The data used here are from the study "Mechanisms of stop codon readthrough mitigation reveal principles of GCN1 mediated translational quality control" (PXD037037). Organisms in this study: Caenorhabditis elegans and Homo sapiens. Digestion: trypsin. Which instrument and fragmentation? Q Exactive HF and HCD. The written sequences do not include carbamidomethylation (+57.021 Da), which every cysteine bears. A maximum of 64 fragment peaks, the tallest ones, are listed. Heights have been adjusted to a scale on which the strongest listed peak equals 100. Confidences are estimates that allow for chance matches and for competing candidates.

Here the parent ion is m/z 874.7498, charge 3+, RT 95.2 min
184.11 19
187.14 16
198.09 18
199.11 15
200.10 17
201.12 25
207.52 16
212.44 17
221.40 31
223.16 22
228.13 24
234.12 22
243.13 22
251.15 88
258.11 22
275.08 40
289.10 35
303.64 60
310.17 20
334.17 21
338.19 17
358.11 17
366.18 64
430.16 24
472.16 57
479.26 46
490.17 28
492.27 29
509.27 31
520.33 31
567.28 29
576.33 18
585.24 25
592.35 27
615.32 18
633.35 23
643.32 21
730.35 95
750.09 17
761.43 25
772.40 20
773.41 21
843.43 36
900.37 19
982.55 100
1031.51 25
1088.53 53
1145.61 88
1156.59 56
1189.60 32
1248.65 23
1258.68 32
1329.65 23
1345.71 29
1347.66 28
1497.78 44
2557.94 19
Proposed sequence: DGEQLENNYLVSATGSTLYTQYR (strong)
Monoisotopic mass: 2621.2245 Da; Bond coverage: 10 of 22; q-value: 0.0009; Protein: Embigin (EMB, Q6PCB8); Location: 106-128; Species: Homo sapiens; Precursor neutral mass: 2621.228 Da; Order not shown by the fragments: D1-Q4, L5-N8, Y9-V11, S12-A13, S16-T17, T20-Q21, Y22-R23
Annotation:
184.11 19 none
187.14 16 none
198.09 18 none
199.11 15 none
200.10 17 none
201.12 25 none
207.52 16 none
212.44 17 none
221.40 31 none
223.16 22 none
228.13 24 none
234.12 22 none
243.13 22 none
251.15 88 none
258.11 22 none
275.08 40 none
289.10 35 none
303.64 60 none
310.17 20 none
334.17 21 none
338.19 17 y2+
358.11 17 none
366.18 64 none
430.16 24 b4+
472.16 57 none
479.26 46 none
490.17 28 none
492.27 29 none
509.27 31 none
520.33 31 none
567.28 29 y4+
576.33 18 none
585.24 25 none
592.35 27 none
615.32 18 none
633.35 23 none
643.32 21 none
730.35 95 y5+
750.09 17 none
761.43 25 none
772.40 20 none
773.41 21 none
843.43 36 y6+
900.37 19 b8+
982.55 100 none
1031.51 25 y8+
1088.53 53 y9+
1145.61 88 none
1156.59 56 none
1189.60 32 y10+
1248.65 23 none
1258.68 32 none
1329.65 23 y12-H2O+
1345.71 29 none
1347.66 28 y12+
1497.78 44 none
2557.94 19 none